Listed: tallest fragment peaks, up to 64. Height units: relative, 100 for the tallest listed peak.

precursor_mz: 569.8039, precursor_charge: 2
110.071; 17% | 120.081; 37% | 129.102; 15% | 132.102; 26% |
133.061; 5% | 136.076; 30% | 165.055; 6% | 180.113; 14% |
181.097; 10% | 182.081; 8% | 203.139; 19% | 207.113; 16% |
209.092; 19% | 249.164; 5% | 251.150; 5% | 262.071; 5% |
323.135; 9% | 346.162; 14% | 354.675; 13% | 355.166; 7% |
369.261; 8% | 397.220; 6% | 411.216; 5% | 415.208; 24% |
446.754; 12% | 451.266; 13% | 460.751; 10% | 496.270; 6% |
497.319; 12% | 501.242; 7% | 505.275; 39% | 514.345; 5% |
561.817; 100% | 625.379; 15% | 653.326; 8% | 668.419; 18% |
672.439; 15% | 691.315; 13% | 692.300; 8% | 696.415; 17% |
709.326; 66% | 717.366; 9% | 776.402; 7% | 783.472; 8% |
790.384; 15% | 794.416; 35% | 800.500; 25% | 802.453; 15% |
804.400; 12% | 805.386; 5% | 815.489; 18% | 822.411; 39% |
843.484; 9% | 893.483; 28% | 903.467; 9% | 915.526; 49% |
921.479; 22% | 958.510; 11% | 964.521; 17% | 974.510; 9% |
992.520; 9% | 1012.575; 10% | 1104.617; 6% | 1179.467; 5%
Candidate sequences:
- RVLQQAFNY (high, 90%)
PTMs: none
Formula: C52H79N15O14
Matched intensity: 17%
Bond coverage: 6 of 8
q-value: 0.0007
Source protein: Importin-8 (IPO8, O15397)
Species: Homo sapiens
Neutral mass: 1137.593 Da
Order not shown by the fragments: R1-L3
Ions assigned:
120.081: imm(F)
136.076: imm(Y)
815.489: a7
668.419: a6
696.415: b6
625.379: b5
497.319: b4
843.484: b7
182.081: y1
369.261: b3
249.164: b4^2+

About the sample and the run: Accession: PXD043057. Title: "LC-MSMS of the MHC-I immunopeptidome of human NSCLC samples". organism=Homo sapiens. Prep note: protease digestion skipped. Instrument | orbitrap.